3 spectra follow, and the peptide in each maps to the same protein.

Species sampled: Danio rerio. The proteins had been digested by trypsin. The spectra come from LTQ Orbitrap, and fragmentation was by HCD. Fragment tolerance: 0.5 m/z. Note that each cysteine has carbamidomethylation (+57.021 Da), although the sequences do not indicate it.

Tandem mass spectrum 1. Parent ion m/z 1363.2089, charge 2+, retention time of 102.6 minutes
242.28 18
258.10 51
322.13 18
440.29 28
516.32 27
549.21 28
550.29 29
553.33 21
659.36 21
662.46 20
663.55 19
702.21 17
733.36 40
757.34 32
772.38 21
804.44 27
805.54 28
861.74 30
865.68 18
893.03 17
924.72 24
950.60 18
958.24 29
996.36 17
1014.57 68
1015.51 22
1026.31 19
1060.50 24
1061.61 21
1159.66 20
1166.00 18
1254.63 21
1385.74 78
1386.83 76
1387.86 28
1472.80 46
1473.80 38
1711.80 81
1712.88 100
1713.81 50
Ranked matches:
1. SAVIQCINQPAASPEVQQAAIQVFR [high]
Labelled peaks: 322.13: y2, 549.21: y4, 662.46: y5, 733.36: y6, 804.44: y7, 1060.50: y9, 1159.66: y10, 1385.74: y12, 1472.80: y13, 1711.80: y16, 258.10: b3, 659.36: b6, 772.38: b7, 1014.57: b9, 996.36: b9-H2O, 1015.51: b9 isotope, 1386.83: y12 isotope, 1473.80: y13 isotope, 1712.88: y16 isotope

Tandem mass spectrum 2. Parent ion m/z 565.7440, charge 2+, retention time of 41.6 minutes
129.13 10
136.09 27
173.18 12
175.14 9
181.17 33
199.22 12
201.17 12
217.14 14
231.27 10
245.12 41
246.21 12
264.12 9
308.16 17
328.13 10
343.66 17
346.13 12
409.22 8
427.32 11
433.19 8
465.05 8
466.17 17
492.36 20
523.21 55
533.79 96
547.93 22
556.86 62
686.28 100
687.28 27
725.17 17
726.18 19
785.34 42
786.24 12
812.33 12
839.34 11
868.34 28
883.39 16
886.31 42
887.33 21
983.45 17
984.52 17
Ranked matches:
1. M[Oxidation]PTVYGMCR [high]
Labelled peaks: 175.14: y1, 466.17: y3, 523.21: y4, 686.28: y5, 343.66: y5++, 785.34: y6, 886.31: y7, 983.45: y8, 492.36: y8++, 245.12: b2, 346.13: b3, 868.34: y7-H2O, 328.13: b3-H2O, 217.14: a2, 556.86: precursor-H2O++, 136.09: imm(Y), 687.28: y5 isotope, 786.24: y6 isotope, 887.33: y7 isotope

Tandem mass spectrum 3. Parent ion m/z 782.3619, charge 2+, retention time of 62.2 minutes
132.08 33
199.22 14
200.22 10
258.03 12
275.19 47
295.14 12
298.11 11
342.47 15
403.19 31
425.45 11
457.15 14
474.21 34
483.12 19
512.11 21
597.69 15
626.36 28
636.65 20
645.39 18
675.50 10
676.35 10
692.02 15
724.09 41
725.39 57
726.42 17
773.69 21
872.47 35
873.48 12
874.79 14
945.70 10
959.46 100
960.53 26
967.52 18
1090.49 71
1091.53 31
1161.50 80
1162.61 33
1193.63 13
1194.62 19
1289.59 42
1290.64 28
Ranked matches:
1. NCQAMSFVNSHLR [high]
Labelled peaks: 425.45: y3, 626.36: y5, 725.39: y6, 872.47: y7, 959.46: y8, 1090.49: y9, 1161.50: y10, 1289.59: y11, 645.39: y11++, 275.19: b2, 403.19: b3, 474.21: b4, 258.03: b2-NH3, 457.15: b4-NH3, 726.42: y6 isotope, 873.48: y7 isotope, 960.53: y8 isotope, 1091.53: y9 isotope, 1162.61: y10 isotope, 1290.64: y11 isotope

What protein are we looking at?
Apolipoprotein Bb, tandem duplicate 1 isoform X1 (apobb.1, A0A8M2B7H0).